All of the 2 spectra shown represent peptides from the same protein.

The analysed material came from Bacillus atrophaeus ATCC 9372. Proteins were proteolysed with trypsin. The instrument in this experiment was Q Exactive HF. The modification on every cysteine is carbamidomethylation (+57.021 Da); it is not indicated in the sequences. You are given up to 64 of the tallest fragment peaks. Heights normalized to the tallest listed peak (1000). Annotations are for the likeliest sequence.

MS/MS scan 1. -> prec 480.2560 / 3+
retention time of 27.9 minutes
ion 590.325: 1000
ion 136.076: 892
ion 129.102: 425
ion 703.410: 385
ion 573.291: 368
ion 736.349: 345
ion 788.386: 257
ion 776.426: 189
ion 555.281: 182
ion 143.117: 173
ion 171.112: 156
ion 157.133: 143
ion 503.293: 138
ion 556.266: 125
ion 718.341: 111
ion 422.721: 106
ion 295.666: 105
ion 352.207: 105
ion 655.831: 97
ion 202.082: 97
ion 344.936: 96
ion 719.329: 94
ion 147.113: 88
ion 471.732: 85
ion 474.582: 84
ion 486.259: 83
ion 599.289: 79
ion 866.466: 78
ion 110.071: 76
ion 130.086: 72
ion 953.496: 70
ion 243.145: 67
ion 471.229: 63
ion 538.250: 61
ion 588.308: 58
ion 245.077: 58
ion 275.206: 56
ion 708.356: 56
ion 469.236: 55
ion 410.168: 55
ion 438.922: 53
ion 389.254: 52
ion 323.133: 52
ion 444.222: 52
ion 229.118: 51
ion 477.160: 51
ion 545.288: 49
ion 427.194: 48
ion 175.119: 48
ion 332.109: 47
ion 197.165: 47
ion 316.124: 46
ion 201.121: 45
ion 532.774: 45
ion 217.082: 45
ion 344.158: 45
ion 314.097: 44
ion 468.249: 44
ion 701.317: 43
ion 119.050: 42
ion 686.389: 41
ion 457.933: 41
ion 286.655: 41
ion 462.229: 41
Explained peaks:
147.11 → y1+
275.21 → y2+
389.25 → y3+
503.29 → y4+
590.33 → y5+
295.67 → y5++
703.41 → y6+
352.21 → y6++
866.47 → y7+
953.50 → y8+
599.29 → y10++
655.83 → y11++
486.26 → b4+
573.29 → b5+
736.35 → b6+
129.10 → y1-H2O+
130.09 → y1-NH3+
686.39 → y6-NH3+
532.77 → y9-H2O++
468.25 → b4-H2O+
555.28 → b5-H2O+
556.27 → b5-NH3+
718.34 → b6-H2O+
719.33 → b6-NH3+
545.29 → a5+
708.36 → a6+
474.58 → prec-NH3+++
202.08 → int SN
217.08 → int ES
229.12 → int ID
243.15 → int NK
245.08 → int DE
314.10 → int DES-H2O
316.12 → int SNN
332.11 → int DES
444.22 → int SNNK
136.08 → imm(Y)
Likeliest peptide: KIDESYLSNNKK (0.99)

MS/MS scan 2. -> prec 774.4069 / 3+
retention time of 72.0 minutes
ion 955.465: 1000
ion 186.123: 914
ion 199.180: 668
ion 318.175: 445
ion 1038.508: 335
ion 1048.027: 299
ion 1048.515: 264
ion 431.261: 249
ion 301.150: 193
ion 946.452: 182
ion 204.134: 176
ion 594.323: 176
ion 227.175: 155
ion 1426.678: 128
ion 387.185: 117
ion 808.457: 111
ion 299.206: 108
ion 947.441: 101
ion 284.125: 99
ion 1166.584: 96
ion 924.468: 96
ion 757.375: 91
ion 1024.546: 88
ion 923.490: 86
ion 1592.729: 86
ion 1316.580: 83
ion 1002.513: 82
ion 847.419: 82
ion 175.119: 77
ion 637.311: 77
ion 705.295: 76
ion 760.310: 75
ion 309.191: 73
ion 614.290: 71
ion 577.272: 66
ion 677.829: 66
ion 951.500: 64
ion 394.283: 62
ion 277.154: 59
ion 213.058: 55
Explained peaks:
204.13 → y2+
318.18 → y3+
431.26 → y4+
594.32 → y5+
808.46 → y7+
923.49 → y8+
1038.51 → y9+
1166.58 → y10+
1426.68 → y12+
955.47 → y17++
1048.03 → y19++
227.18 → b2+
757.38 → b14++
1002.51 → b18++
186.12 → y2-H2O+
301.15 → y3-NH3+
946.45 → y17-H2O++
394.28 → b4-H2O+
199.18 → a2+
277.15 → int LY
284.13 → int PGE
299.21 → int IGK
387.19 → int GETV
Likeliest peptide: LIGKPGETVEMKDDTLYINGK (0.99)

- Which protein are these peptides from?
  Signal peptidase I (BATR1942_04970, A0ABM5LVM0).

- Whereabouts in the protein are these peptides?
  LIGKPGETVEMKDDTLYINGK (95-115), KIDESYLSNNKK (116-127).

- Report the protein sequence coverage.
  The coverage comes to 33 of 193 residues, or 17%.